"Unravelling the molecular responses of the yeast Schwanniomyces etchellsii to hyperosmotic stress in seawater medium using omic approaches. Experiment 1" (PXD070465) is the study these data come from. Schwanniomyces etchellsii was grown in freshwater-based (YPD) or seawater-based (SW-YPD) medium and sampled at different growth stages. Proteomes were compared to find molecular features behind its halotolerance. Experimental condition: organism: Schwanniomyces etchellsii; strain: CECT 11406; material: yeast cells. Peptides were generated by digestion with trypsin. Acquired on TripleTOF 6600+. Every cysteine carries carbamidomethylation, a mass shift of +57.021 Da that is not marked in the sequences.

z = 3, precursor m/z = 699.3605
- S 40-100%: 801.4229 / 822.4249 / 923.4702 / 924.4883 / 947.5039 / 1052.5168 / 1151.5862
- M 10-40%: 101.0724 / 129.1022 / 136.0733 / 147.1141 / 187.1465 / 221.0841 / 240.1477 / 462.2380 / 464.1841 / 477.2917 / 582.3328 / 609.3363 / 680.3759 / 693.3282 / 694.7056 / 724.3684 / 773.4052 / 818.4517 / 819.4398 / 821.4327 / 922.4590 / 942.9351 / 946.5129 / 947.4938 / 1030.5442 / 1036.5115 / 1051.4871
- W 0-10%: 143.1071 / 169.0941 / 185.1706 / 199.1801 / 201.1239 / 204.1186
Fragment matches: 101.0724 a1; 129.1022 y1-H2O; 136.0733 imm(Y); 147.1141 y1; 464.1841 internal DGYQ; 609.3363 y4; 724.3684 y5; 801.4229 b7-NH3; 818.4517 b7; 821.4327 y6; 922.4590 y7; 946.5129 b8
Top candidate: QKIIDGYQVETPDYWLK
Posterior probability: 90%
Chemical formula: C98H146N22O29
Calculated mass: 2095.0626 Da
Error: -1.4 ppm
Matched intensity: 31%
Cleavages seen: 7 of 16
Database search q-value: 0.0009